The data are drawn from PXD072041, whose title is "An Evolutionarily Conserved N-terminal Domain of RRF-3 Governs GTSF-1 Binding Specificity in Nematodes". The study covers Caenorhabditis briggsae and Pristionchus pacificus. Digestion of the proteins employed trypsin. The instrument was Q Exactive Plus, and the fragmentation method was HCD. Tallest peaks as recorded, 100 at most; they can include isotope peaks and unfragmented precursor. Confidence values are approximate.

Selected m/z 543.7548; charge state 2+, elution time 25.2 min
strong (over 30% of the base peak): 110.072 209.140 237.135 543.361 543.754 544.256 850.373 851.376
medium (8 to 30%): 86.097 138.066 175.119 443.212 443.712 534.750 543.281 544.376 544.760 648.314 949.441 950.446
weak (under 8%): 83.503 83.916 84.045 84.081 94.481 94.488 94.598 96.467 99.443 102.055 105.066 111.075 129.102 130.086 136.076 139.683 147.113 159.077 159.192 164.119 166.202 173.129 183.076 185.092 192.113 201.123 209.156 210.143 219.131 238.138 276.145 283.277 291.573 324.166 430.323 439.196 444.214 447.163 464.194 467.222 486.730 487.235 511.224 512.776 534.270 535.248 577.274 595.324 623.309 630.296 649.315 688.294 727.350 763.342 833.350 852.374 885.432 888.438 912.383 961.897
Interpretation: HVSDALC(+57.02)ER - 99%
Modified residues: carbamidomethylation on C7
Molecular formula: C43H71N15O16S
Error: +2.4 ppm
Explained intensity: 77%
Backbone bonds with an ion: 7 of 8
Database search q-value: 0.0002
Matched peaks: 84.045: imm E-18 | 86.097: imm L/I | 102.055: imm E | 110.072: imm H | 111.075: imm H 13C | 175.119: y1 | 209.140: a2 | 210.143: a2 13C | 237.135: b2 | 238.138: b2 13C | 324.166: b3 | 439.196: b4 | 447.163: y3-17 | 464.194: y3 | 534.750: precursor-18(2+) | 535.248: precursor-18(2+) 13C | 543.754: precursor(2+) | 544.256: precursor(2+) 13C | 544.760: precursor(2+) 13C2 | 577.274: y4 | 595.324: a6 | 623.309: b6 | 630.296: y5-18 | 648.314: y5 | 649.315: y5 13C | 763.342: y6 | 833.350: y7-17 | 850.373: y7 | 851.376: y7 13C | 852.374: y7 13C2 | 912.383: b8 | 949.441: y8 | 950.446: y8 13C